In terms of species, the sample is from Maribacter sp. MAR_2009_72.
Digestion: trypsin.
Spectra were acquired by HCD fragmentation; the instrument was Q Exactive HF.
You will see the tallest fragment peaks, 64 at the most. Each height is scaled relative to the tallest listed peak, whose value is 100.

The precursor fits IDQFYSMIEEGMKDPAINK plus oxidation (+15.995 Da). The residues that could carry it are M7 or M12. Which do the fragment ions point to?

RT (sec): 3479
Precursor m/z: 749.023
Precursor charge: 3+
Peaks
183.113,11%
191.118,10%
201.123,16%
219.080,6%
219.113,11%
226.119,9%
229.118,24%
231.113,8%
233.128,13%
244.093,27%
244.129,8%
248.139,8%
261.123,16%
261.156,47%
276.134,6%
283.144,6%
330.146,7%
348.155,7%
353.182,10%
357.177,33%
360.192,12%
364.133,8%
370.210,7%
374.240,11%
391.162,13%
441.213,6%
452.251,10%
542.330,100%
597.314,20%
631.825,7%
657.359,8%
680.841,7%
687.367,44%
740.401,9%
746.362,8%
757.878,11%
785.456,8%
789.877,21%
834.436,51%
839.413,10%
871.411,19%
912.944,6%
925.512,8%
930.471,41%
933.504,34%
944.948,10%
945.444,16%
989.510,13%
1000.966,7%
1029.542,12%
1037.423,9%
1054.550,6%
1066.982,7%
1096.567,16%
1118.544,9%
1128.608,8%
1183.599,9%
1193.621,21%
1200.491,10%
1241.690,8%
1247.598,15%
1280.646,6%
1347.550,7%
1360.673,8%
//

The modified residue is M12: IDQFYSMIEEGM(+15.99)KDPAINK. With the modification on M12 there is a fit to y9 at 989.510, y10 at 1118.544 and y11 at 1247.598; with it on M7 there is not.

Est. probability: 99%
Fragment matches: 201.123 is a2, 229.118 is b2, 244.129 is y2-NH3, 261.156 is y2, 357.177 is b3, 374.240 is y3, 391.162 is internal DQF, 542.330 is y5, 657.359 is y6, 680.841 is y12++, 746.362 is y13++, 757.878 is y14-CH4SO++, 785.456 is y7, 789.877 is y14++, 839.413 is y15-CH4SO++, 871.411 is y15++, 912.944 is y16-CH4SO++, 925.512 is y9-CH4SO, 944.948 is y16++, 945.444 is y16++ isotope, 989.510 is y9, 1054.550 is y10-CH4SO, 1118.544 is y10, 1183.599 is y11-CH4SO, 1247.598 is y11, 1360.673 is y12